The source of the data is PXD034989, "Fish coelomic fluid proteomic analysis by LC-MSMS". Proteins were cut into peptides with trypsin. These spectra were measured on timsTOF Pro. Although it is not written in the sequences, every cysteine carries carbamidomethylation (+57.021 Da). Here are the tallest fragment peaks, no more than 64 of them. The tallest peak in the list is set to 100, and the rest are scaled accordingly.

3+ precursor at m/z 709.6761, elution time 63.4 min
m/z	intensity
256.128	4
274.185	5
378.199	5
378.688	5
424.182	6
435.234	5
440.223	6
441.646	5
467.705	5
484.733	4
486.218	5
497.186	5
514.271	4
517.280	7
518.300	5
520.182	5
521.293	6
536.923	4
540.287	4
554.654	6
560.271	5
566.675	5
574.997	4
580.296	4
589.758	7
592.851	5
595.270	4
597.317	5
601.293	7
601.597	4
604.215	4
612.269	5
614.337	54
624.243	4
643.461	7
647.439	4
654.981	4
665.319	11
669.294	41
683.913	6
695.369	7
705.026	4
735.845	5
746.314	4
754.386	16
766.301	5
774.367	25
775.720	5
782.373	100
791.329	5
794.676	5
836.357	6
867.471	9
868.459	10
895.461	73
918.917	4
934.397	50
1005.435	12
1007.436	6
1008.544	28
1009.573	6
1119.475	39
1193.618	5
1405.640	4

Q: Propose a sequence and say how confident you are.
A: ERPNDGILLNACCPGWVR
Reliability: very high, 99%
Alternatives: none

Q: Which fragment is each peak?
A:
| m/z | ion |
|---|---|
| 274.185 | y2 |
| 467.705 | y7²⁺ |
| 517.280 | y4 |
| 597.317 | b11²⁺ |
| 612.269 | b5 |
| 614.337 | y5 |
| 669.294 | b6 |
| 774.367 | y6 |
| 782.373 | b7 |
| 895.461 | b8 |
| 918.917 | b16-NH3²⁺ |
| 934.397 | y7 |
| 1005.435 | y8 |
| 1008.544 | b9 |
| 1119.475 | y9 |
| 1193.618 | b11 |

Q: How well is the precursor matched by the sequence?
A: Theoretical m/z = 709.6789, thus error = -4.0 ppm.

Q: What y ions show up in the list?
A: y2, y4, y5, y6, y7, y8 and y9.